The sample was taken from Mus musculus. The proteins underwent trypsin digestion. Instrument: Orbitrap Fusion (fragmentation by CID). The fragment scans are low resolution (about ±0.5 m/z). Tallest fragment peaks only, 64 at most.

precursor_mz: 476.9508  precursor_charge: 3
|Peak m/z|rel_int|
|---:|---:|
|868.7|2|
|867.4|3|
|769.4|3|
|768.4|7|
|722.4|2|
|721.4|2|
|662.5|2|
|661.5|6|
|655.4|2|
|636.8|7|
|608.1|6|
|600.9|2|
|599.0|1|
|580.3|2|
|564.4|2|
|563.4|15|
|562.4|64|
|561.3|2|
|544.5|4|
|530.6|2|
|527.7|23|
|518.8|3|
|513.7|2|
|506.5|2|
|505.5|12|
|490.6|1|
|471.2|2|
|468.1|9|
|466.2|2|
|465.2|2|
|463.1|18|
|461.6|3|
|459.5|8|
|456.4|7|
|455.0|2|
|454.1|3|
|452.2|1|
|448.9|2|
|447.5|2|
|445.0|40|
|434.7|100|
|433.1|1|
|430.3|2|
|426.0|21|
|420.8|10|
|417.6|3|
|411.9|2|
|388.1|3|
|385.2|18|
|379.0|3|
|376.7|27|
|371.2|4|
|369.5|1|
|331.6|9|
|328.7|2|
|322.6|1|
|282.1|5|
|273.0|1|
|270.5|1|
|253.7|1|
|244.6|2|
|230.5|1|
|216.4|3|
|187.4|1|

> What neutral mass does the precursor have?
1427.831 Da, obtained as 3 × (m/z − 1.00728).

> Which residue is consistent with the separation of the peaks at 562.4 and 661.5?
The step is 99.1; valine (V) has residue mass 99.1 and matches it.

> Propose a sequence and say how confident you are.
LREQQLVGEK[TMT6plex], probability 0.99

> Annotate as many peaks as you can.
b7++ 434.7, y3+ 562.4, b9++ 527.7, b6++ 385.2, b8++ 463.1, y3+ isotope 563.4, y2+ 505.5, y4++ 331.6, b6+ 768.4, y4+ 661.5, b7+ 867.4, y5++ 388.1, b6+ isotope 769.4, y2+ isotope 506.5, y8++ 580.3, y4+ isotope 662.5

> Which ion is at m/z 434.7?
Ion b7++ is the peak at m/z 434.7: the first 7 residues (LREQQLV), charge 2+.